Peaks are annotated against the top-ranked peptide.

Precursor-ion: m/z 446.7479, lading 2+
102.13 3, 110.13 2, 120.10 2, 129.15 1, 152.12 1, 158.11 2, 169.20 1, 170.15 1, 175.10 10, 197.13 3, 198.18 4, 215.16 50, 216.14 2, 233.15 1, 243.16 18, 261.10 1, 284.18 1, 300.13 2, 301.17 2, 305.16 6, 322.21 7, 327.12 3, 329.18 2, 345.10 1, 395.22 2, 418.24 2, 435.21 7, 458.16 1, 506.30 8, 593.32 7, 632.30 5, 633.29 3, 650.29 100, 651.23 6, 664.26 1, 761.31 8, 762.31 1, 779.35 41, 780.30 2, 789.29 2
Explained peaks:
175.10 y1 +R
322.21 y2 +F
435.21 y3 +L
506.30 y4 +A
593.32 y5 +S
650.29 y6 +G
779.35 y7 +E
243.16 b2 +LE
300.13 b3 +G
458.16 b5 +SA
305.16 y2-NH3
418.24 y3-NH3
632.30 y6-H2O
761.31 y7-H2O
215.16 a2
120.10 imm F
651.23 y6 M+1
780.30 y7 M+1
Suggested sequence: LEGSALFR
Confidence: 0.99
Formula: C40H65N11O12; Matched intensity: 87%; Protein: Virion structural protein (SPN3US_0141, G5DEN4); Location: 70-77; Protein's organism: Salmonella phage; Precursor neutral mass: 891.481 Da

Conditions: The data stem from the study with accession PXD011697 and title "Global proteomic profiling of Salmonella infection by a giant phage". The sample originates from Salmonella phage SPN3US. The sample: material: cells; medium: M9CA medium with glucose. Protease for the digest: trypsin. Spectrometer: Orbitrap Fusion Lumos. Fragment m/z values are accurate only to about 0.5.